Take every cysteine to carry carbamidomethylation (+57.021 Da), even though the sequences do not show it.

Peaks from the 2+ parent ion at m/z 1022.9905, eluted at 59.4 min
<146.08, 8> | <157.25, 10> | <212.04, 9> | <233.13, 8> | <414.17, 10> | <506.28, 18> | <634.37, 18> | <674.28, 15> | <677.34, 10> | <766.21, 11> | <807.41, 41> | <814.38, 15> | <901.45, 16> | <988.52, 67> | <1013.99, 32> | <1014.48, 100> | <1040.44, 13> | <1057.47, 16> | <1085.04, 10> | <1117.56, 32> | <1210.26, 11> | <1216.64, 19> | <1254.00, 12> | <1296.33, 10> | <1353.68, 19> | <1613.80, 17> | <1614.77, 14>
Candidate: QDSTPYHVEPQEKPAYR (high)
Molecular formula: C90H133N25O30
Mass error: +0.7 ppm
Backbone bonds with an ion: 8 of 16
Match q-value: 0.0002
Measured neutral mass: 2043.966 Da
Stretches of unproven order: Q1-D2, S3-T4, P5-Y6, P10-E12, P14-R17
What each peak is: {"414.17": "b4-H2O", "506.28": "y4", "634.37": "y5", "674.28": "b6-H2O", "677.34": "y11²⁺", "807.41": "y13²⁺", "901.45": "y15²⁺", "988.52": "y8", "1013.99": "p-H2O²⁺", "1014.48": "p-NH3²⁺", "1040.44": "b9-NH3", "1057.47": "b9", "1117.56": "y9", "1216.64": "y10", "1353.68": "y11", "1613.80": "y13"}

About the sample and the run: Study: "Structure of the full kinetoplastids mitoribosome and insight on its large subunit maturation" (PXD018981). Species listed for the study: Leishmania tarentolae and Trypanosoma cruzi cruzi. Protein cleavage by trypsin. Which instrument? Q Exactive.